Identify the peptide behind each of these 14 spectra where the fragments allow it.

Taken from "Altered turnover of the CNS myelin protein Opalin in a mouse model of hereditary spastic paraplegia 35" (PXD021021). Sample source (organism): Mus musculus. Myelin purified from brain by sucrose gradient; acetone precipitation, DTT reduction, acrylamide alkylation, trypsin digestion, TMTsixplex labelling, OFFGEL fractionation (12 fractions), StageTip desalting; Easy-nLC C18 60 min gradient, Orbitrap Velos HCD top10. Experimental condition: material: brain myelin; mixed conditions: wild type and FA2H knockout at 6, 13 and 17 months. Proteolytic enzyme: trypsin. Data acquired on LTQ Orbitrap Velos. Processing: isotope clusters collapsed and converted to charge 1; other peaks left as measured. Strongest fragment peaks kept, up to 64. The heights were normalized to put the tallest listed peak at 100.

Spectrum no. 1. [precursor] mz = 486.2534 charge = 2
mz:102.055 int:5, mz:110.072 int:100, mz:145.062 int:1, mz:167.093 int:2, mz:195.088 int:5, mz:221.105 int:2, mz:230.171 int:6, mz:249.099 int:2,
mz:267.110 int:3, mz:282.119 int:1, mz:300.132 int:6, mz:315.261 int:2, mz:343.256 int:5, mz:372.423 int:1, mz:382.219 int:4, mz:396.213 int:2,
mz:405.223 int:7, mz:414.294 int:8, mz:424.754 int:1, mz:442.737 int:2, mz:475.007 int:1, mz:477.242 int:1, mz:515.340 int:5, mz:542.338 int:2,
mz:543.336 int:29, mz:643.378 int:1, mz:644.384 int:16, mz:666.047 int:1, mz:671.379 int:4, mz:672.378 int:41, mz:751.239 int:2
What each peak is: 300.132 = y3, 343.256 = b1, 414.294 = b2, 543.336 = b3, 672.378 = b4, 405.223 = b5++, 145.062 = y2-H2O, 282.119 = y3-H2O, 315.261 = a1, 515.340 = a3, 644.384 = a4, 167.093 = internal-HG-CO, 195.088 = internal-HG, 249.099 = internal-EH-H2O, 267.110 = internal-EH, 102.055 = imm E, 110.072 = imm H, 230.171 = intact tag
Peptide call: [+229.1629]-LAEEHGS
Conf.: uncertain

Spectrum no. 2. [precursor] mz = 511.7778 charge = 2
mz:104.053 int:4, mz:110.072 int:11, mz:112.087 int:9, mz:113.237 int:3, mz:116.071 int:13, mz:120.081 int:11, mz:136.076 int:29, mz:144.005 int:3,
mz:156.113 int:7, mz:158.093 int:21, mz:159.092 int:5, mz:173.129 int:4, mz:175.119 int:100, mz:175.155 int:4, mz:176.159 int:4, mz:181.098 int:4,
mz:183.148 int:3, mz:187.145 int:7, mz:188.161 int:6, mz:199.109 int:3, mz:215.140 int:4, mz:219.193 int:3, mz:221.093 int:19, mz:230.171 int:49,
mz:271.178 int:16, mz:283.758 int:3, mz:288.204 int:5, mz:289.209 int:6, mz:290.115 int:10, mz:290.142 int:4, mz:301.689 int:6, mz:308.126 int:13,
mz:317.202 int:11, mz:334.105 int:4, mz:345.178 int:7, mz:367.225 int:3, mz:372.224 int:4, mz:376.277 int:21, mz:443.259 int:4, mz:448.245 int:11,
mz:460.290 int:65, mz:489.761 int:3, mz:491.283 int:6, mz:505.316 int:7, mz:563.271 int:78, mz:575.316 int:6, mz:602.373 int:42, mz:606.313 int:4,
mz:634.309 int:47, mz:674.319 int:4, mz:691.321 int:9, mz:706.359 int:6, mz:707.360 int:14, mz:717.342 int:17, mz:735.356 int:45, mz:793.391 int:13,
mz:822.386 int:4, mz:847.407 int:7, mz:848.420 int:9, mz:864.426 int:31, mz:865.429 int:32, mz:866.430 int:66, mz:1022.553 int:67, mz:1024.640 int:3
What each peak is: 175.119 = y1, 288.204 = y2, 460.290 = y4, 575.316 = y5, 706.359 = y6, 317.202 = b1, 448.245 = b2, 563.271 = b3, 634.309 = b4, 735.356 = b5, 158.093 = y1-NH3, 271.178 = y2-NH3, 372.224 = y3-NH3, 443.259 = y4-NH3, 717.342 = b5-H2O, 289.209 = a1, 606.313 = a4, 707.360 = a5, 1022.553 = precursor, 187.145 = internal-TL-CO, 215.140 = internal-TL, 104.053 = imm M, 112.087 = imm R-NH3, 230.171 = intact tag
Peptide call: [+229.1629]-SMDATLR
Conf.: probable
Modifications: a TMT 6/10/11-plex tag on the N-terminus
Protein match: Charged multivesicular body protein 1B2 (Chmp1b2, Q9CQD4)
Order not fixed by the main ion series: none

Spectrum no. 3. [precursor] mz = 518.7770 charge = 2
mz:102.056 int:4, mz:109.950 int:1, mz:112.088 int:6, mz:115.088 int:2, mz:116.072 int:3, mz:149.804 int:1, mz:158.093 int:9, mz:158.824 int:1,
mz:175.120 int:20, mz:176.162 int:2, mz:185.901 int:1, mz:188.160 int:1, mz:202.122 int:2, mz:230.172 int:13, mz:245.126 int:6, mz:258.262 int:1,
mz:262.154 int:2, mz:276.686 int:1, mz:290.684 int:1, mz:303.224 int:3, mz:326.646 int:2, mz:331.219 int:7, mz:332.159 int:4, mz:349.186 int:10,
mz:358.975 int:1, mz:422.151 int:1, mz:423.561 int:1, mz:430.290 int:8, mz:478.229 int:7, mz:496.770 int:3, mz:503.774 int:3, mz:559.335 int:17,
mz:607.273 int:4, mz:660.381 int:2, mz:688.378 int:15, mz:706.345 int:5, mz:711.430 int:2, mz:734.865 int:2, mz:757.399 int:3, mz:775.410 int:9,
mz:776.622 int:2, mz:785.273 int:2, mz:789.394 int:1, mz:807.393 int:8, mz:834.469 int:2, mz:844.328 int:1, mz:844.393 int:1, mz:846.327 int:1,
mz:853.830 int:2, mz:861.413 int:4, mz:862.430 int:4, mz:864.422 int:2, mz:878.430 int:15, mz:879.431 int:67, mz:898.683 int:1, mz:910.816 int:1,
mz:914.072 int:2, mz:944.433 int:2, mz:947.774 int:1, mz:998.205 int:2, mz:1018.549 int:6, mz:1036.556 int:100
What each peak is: 175.120 = y1, 262.154 = y2, 349.186 = y3, 478.229 = y4, 607.273 = y5, 706.345 = y6, 331.219 = b1, 430.290 = b2, 559.335 = b3, 688.378 = b4, 775.410 = b5, 158.093 = y1-NH3, 245.126 = y2-NH3, 332.159 = y3-NH3, 757.399 = b5-H2O, 303.224 = a1, 660.381 = a4, 1036.556 = precursor, 102.056 = imm E, 112.088 = imm R-NH3, 230.172 = intact tag
Peptide call: [+229.1629]-TVEESSR
Conf.: probable
Modifications: a TMT 6/10/11-plex tag on the N-terminus
Protein match: MAGUK p55 subfamily member 2 (Mpp2, Q9WV34)
Order not fixed by the main ion series: none

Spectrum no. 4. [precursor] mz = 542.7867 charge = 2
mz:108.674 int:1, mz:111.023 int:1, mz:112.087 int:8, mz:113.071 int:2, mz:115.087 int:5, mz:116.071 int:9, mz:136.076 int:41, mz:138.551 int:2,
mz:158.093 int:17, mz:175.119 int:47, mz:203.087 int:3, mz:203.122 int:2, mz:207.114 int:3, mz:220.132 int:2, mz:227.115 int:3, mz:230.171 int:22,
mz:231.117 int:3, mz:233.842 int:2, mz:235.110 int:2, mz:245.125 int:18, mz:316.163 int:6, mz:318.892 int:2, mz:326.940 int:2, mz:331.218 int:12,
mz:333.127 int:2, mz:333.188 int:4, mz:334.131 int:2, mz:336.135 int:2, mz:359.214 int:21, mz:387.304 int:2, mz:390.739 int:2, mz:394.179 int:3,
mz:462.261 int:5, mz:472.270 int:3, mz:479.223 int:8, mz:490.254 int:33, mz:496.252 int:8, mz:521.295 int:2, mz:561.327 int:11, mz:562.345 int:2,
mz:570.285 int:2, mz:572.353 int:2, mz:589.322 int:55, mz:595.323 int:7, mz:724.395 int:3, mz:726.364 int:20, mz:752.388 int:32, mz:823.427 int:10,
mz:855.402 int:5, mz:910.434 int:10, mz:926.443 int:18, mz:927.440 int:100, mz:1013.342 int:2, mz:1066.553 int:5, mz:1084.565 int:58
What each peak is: 175.119 = y1, 333.188 = y3, 496.252 = y4, 595.323 = y5, 726.364 = y6, 359.214 = b1, 490.254 = b2, 589.322 = b3, 752.388 = b4, 823.427 = b5, 158.093 = y1-NH3, 245.125 = y2-NH3, 316.163 = y3-NH3, 479.223 = y4-NH3, 331.218 = a1, 462.261 = a2, 561.327 = a3, 724.395 = a4, 1084.565 = precursor, 203.122 = internal-MV-CO, 207.114 = internal-YA-CO, 231.117 = internal-MV, 235.110 = internal-YA, 394.179 = internal-MVY, 112.087 = imm R-NH3, 136.076 = imm Y, 230.171 = intact tag
Peptide call: [+229.1629]-EMVYASR
Conf.: probable
Modifications: a TMT 6/10/11-plex tag on the N-terminus
Protein match: SRC kinase signaling inhibitor 1 (Srcin1, Q9QWI6)
Order not fixed by the main ion series: none

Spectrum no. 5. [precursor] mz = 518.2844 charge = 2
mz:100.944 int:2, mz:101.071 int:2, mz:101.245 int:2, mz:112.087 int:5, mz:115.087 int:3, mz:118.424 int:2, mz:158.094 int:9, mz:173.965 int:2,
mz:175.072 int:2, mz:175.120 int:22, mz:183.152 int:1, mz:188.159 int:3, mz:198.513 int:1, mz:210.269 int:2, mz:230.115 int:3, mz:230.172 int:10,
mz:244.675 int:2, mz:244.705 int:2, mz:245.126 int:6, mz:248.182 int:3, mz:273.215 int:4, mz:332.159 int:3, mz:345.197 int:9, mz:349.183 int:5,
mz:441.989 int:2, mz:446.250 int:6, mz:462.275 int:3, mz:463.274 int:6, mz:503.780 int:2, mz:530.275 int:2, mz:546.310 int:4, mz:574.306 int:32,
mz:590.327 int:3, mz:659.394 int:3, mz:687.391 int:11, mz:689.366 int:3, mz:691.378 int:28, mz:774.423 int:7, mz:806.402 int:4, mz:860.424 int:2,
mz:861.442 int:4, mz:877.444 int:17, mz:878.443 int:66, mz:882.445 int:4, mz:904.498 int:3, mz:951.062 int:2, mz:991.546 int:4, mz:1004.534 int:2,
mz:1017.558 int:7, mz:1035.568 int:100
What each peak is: 175.120 = y1, 349.183 = y3, 462.275 = y4, 590.327 = y5, 691.378 = y6, 345.197 = b1, 446.250 = b2, 574.306 = b3, 687.391 = b4, 774.423 = b5, 861.442 = b6, 158.094 = y1-NH3, 245.126 = y2-NH3, 332.159 = y3-NH3, 546.310 = a3, 659.394 = a4, 1035.568 = precursor, 101.071 = imm Q, 112.087 = imm R-NH3, 230.172 = intact tag
Peptide call: [+229.1629]-DTQISSR
Conf.: probable
Modifications: a TMT 6/10/11-plex tag on the N-terminus
Protein match: Neurofascin (Nfasc, Q810U3)
Order not fixed by the main ion series: none

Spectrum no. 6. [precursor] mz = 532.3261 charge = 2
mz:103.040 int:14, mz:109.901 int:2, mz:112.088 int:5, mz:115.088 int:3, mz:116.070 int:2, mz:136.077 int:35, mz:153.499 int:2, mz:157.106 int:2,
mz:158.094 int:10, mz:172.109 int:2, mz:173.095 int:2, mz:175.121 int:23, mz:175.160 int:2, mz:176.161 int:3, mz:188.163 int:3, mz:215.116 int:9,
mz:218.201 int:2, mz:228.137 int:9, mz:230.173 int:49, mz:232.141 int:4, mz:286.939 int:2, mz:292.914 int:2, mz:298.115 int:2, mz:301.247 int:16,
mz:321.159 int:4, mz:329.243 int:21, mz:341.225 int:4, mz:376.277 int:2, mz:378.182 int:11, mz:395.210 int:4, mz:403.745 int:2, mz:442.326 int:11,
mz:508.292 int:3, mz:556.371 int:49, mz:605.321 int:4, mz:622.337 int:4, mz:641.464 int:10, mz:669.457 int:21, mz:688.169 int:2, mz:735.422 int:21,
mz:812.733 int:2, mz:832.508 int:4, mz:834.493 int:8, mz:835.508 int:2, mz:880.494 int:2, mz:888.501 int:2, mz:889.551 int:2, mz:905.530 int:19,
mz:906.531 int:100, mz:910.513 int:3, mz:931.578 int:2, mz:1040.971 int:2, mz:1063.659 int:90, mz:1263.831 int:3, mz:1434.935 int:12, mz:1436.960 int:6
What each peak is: 175.121 = y1, 232.141 = y2, 395.210 = y3, 508.292 = y4, 622.337 = y5, 735.422 = y6, 329.243 = b1, 442.326 = b2, 556.371 = b3, 669.457 = b4, 889.551 = b6, 158.094 = y1-NH3, 215.116 = y2-NH3, 378.182 = y3-NH3, 301.247 = a1, 641.464 = a4, 1063.659 = precursor, 341.225 = internal-LNI, 112.088 = imm R-NH3, 136.077 = imm Y, 230.173 = intact tag
Peptide call: [+229.1629]-VLNIYGR
Conf.: probable
Modifications: a TMT 6/10/11-plex tag on the N-terminus
Protein match: Unconventional myosin-Id (Myo1d, Q5SYD0)
Order not fixed by the main ion series: none

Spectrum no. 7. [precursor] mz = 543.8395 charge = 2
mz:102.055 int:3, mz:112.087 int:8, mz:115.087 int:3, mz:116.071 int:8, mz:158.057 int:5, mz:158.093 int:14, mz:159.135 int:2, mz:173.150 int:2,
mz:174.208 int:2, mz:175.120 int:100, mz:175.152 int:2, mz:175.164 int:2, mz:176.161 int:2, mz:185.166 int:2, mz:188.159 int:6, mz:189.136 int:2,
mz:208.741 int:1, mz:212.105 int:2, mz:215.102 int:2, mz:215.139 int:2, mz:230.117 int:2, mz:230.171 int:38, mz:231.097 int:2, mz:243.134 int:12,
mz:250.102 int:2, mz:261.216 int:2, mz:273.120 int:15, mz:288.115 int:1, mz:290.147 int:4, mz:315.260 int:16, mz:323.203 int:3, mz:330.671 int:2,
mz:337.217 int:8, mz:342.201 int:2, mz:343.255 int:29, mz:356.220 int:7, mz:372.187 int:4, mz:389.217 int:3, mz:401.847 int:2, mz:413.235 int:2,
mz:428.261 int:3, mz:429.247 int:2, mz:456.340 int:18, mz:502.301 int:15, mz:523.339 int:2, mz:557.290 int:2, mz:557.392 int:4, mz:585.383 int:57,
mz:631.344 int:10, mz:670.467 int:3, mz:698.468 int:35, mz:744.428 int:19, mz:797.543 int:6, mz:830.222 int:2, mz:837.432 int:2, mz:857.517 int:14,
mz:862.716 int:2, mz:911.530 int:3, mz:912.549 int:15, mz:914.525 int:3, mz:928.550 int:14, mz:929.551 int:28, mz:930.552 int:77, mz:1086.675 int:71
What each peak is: 175.120 = y1, 290.147 = y2, 389.217 = y3, 502.301 = y4, 631.344 = y5, 744.428 = y6, 343.255 = b1, 456.340 = b2, 585.383 = b3, 698.468 = b4, 797.543 = b5, 158.093 = y1-NH3, 273.120 = y2-NH3, 372.187 = y3-NH3, 315.260 = a1, 557.392 = a3, 670.467 = a4, 1086.675 = precursor, 215.102 = internal-VD, 215.139 = internal-IE-CO, 243.134 = internal-IE, 342.201 = internal-ELV, 356.220 = internal-IEL, 102.055 = imm E, 112.087 = imm R-NH3, 230.171 = intact tag
Peptide call: [+229.1629]-LIELVDR
Conf.: probable
Modifications: a TMT 6/10/11-plex tag on the N-terminus
Protein match: Acyl-coenzyme A thioesterase MBLAC2 (Mblac2, Q8BL86)
Order not fixed by the main ion series: none

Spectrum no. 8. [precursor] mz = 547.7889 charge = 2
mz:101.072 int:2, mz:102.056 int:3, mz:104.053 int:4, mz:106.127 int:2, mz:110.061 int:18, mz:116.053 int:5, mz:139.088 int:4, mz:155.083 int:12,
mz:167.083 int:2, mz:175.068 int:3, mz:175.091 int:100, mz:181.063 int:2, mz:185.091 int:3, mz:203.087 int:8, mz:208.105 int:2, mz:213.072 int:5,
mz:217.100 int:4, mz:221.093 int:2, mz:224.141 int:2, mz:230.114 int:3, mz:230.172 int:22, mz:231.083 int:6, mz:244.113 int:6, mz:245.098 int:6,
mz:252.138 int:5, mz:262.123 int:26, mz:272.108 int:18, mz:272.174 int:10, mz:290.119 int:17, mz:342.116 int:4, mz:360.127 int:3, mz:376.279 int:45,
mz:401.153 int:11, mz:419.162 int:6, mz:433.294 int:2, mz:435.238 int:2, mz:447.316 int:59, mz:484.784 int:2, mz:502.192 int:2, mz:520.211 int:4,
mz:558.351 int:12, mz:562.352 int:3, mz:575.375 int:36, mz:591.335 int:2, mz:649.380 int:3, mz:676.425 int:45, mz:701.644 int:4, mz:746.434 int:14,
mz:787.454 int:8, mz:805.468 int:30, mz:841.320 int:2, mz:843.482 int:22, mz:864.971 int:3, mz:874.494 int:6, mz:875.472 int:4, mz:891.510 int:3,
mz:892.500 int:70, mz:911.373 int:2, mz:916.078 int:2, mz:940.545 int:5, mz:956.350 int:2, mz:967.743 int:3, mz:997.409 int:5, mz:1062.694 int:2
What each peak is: 376.279 = y1, 575.375 = y4, 676.425 = y5, 419.162 = b4, 520.211 = b5, 558.351 = y4-NH3, 746.434 = y6-NH3, 401.153 = b4-H2O, 230.114 = internal-AAS, 104.053 = imm M, 230.172 = intact tag
Peptide call: [+42.0106]-M[+15.9949]AASTAAGK[+229.1629]
Conf.: outside chance

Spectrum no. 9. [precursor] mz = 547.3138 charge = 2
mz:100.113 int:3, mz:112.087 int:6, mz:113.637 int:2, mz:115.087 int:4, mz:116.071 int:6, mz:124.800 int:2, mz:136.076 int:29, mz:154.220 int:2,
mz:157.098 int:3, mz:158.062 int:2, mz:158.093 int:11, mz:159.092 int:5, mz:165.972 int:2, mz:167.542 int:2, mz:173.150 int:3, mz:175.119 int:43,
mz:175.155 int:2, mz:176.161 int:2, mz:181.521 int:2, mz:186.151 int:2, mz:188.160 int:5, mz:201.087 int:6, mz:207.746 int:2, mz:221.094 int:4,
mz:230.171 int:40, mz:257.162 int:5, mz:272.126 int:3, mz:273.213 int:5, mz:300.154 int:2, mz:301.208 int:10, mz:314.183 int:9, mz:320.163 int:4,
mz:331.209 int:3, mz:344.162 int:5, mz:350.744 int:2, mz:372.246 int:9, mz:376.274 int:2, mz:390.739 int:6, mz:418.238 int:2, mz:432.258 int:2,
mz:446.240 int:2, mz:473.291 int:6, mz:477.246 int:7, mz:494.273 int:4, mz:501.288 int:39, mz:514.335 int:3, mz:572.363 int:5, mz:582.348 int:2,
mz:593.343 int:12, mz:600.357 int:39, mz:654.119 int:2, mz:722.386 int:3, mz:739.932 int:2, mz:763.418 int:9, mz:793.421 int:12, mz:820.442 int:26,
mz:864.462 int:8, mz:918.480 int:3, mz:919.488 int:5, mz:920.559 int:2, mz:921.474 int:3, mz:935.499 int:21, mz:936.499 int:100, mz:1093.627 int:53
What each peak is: 175.119 = y1, 331.209 = y3, 494.273 = y4, 593.343 = y5, 722.386 = y6, 793.421 = y7, 301.208 = b1, 372.246 = b2, 501.288 = b3, 600.357 = b4, 763.418 = b5, 820.442 = b6, 158.093 = y1-NH3, 257.162 = y2-NH3, 314.183 = y3-NH3, 477.246 = y4-NH3, 582.348 = b4-H2O, 273.213 = a1, 473.291 = a3, 572.363 = a4, 1093.627 = precursor, 157.098 = internal-GV, 201.087 = internal-AE, 221.094 = internal-YG, 300.154 = internal-AEV, 320.163 = internal-VYG, 112.087 = imm R-NH3, 136.076 = imm Y, 230.171 = intact tag
Peptide call: [+229.1629]-AAEVYGVR
Conf.: probable
Modifications: a TMT 6/10/11-plex tag on the N-terminus
Order not fixed by the main ion series: none

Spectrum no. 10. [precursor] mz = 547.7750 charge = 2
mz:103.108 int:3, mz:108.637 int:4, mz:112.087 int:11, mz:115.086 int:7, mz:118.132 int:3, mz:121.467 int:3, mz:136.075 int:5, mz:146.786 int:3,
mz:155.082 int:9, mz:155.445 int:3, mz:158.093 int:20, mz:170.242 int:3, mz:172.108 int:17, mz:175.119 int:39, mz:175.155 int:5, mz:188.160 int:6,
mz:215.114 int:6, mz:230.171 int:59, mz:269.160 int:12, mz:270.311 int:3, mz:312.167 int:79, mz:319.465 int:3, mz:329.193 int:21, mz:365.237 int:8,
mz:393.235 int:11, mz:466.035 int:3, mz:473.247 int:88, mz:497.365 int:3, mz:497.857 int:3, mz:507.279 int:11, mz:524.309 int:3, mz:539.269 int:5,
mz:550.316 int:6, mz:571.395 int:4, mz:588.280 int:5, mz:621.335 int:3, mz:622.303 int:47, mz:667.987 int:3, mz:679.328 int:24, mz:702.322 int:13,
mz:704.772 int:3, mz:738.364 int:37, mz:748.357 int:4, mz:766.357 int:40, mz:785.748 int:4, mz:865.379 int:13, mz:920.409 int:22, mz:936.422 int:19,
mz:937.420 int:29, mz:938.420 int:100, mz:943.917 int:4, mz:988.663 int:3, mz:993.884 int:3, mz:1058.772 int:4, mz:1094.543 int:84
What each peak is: 175.119 = y1, 329.193 = y3, 473.247 = y5, 588.280 = y6, 702.322 = y7, 393.235 = b1, 507.279 = b2, 622.303 = b3, 679.328 = b4, 766.357 = b5, 158.093 = y1-NH3, 215.114 = y2-NH3, 312.167 = y3-NH3, 748.357 = b5-H2O, 365.237 = a1, 738.364 = a5, 539.269 = precursor-NH3++, 1094.543 = precursor, 155.082 = internal-PG, 112.087 = imm R-NH3, 136.075 = imm Y, 230.171 = intact tag
Peptide call: [+229.1629]-YNDGSPGR
Conf.: favoured

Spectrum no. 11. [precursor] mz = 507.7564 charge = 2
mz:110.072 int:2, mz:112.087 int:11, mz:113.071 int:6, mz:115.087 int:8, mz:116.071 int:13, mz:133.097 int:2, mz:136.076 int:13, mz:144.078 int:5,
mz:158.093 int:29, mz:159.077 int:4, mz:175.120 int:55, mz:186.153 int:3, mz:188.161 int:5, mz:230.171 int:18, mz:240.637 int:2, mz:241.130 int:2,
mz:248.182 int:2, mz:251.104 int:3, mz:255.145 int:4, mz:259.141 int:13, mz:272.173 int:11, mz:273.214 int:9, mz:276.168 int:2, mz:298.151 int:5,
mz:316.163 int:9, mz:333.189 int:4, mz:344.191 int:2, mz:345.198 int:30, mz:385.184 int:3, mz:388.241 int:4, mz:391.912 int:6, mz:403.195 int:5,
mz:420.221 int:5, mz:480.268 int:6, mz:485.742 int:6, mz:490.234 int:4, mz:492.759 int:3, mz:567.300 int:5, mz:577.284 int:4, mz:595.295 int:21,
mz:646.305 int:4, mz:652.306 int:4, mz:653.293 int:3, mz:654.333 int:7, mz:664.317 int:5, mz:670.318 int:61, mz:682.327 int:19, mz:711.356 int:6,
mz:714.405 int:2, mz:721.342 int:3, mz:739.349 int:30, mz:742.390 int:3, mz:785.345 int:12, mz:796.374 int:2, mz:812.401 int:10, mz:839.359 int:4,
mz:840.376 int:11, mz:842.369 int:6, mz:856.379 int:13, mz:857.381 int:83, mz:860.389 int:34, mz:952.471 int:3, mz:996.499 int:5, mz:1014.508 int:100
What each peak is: 175.120 = y1, 276.168 = y2, 333.189 = y3, 420.221 = y4, 670.318 = y6, 345.198 = b1, 595.295 = b3, 682.327 = b4, 739.349 = b5, 158.093 = y1-NH3, 259.141 = y2-NH3, 316.163 = y3-NH3, 403.195 = y4-NH3, 652.306 = y6-H2O, 653.293 = y6-NH3, 577.284 = b3-H2O, 664.317 = b4-H2O, 721.342 = b5-H2O, 480.268 = a2, 567.300 = a3, 654.333 = a4, 711.356 = a5, 1014.508 = precursor, 159.077 = internal-GT, 251.104 = internal-YS, 112.087 = imm R-NH3, 136.076 = imm Y, 230.171 = intact tag
Peptide call: [+229.1629]-DYSSGTR
Conf.: favoured

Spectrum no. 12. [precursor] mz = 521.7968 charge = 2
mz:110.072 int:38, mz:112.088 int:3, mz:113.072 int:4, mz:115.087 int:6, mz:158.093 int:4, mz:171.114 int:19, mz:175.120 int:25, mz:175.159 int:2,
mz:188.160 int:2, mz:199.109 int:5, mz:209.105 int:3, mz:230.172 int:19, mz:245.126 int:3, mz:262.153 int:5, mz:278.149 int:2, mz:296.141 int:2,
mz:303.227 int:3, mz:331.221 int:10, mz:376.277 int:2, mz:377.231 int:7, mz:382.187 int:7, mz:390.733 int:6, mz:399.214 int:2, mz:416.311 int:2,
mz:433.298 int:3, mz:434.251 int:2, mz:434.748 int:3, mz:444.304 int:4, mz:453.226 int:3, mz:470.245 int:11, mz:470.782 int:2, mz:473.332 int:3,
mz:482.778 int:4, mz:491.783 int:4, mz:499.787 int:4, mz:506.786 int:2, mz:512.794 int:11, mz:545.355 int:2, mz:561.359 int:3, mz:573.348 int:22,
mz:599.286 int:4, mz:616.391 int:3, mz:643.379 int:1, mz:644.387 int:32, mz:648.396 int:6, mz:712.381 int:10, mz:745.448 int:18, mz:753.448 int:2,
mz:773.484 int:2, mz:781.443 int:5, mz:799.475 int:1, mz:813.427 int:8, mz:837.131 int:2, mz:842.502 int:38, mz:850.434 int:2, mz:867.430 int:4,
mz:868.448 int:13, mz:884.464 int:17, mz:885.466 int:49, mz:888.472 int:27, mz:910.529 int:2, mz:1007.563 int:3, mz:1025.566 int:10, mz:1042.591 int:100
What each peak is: 175.120 = y1, 262.153 = y2, 399.214 = y3, 470.245 = y4, 599.286 = y5, 712.381 = y6, 331.221 = b1, 444.304 = b2, 573.348 = b3, 644.387 = b4, 781.443 = b5, 434.748 = b6++, 158.093 = y1-NH3, 245.126 = y2-NH3, 382.187 = y3-NH3, 453.226 = y4-NH3, 303.227 = a1, 416.311 = a2, 545.355 = a3, 616.391 = a4, 753.448 = a5, 512.794 = precursor-H2O++, 1042.591 = precursor, 110.072 = imm H, 112.088 = imm R-NH3, 230.172 = intact tag
Peptide call: [+229.1629]-TIEAHSR
Conf.: probable
Modifications: a TMT 6/10/11-plex tag on the N-terminus
Protein match: Dihydropyrimidinase-related protein 2 (Dpysl2, O08553)
Order not fixed by the main ion series: none

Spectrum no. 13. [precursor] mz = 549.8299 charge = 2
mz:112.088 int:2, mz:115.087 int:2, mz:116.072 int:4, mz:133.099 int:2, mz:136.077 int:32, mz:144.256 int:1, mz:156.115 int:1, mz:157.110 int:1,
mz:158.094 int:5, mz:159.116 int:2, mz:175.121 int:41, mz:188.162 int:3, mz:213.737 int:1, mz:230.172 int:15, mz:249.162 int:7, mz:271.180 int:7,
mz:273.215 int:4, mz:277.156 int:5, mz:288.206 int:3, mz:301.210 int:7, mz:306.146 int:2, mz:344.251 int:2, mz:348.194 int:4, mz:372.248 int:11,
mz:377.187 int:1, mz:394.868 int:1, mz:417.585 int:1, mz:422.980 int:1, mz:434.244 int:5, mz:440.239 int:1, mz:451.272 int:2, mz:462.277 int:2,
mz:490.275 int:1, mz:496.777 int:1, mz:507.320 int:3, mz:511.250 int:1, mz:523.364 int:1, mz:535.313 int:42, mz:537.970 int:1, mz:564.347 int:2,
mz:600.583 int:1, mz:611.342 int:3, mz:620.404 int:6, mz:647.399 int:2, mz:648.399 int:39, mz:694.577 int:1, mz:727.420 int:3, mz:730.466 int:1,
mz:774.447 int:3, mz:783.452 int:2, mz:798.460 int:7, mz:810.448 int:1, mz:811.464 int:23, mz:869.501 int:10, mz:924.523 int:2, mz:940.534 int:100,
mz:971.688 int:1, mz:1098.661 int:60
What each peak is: 175.121 = y1, 288.206 = y2, 451.272 = y3, 727.420 = y5, 798.460 = y6, 301.210 = b1, 372.248 = b2, 535.313 = b3, 648.399 = b4, 811.464 = b5, 157.110 = y1-H2O, 158.094 = y1-NH3, 271.180 = y2-NH3, 434.244 = y3-NH3, 273.215 = a1, 344.251 = a2, 507.320 = a3, 620.404 = a4, 1098.661 = precursor, 249.162 = internal-YI-CO, 277.156 = internal-YI, 348.194 = internal-AYI, 112.088 = imm R-NH3, 136.077 = imm Y, 230.172 = intact tag
Peptide call: [+229.1629]-AAYIYIR
Conf.: favoured

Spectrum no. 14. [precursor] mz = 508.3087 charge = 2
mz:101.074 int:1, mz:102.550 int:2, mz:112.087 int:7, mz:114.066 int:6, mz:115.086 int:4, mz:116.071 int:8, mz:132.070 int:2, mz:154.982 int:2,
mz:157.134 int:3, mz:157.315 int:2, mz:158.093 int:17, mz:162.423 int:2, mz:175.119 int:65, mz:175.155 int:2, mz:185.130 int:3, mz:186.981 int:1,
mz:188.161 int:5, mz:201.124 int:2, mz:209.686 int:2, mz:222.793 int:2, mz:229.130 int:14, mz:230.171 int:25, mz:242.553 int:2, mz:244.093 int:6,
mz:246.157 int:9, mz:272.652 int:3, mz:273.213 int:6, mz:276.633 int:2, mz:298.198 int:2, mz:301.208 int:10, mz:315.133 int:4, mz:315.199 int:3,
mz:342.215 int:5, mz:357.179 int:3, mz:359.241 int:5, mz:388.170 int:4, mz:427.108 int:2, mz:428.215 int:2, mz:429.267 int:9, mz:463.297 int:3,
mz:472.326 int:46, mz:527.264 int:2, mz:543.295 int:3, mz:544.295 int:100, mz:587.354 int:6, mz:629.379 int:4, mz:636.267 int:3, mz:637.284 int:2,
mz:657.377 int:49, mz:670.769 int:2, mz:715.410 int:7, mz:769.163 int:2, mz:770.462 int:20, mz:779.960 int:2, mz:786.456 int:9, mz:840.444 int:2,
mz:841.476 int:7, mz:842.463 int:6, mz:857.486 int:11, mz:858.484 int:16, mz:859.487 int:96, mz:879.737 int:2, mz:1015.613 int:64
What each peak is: 175.119 = y1, 246.157 = y2, 359.241 = y3, 472.326 = y4, 587.354 = y5, 715.410 = y6, 301.208 = b1, 429.267 = b2, 544.295 = b3, 657.377 = b4, 770.462 = b5, 158.093 = y1-NH3, 229.130 = y2-NH3, 342.215 = y3-NH3, 527.264 = b3-NH3, 273.213 = a1, 629.379 = a4, 1015.613 = precursor, 157.134 = internal-LA-CO, 185.130 = internal-LA, 244.093 = internal-QD, 357.179 = internal-QDI, 112.087 = imm R-NH3, 230.171 = intact tag
Peptide call: [+229.1629]-AQDILAR
Conf.: probable
Modifications: a TMT 6/10/11-plex tag on the N-terminus
Protein match: Sodium/potassium-transporting ATPase subunit alpha-2 (Atp1a2, Q6PIE5)
Order not fixed by the main ion series: none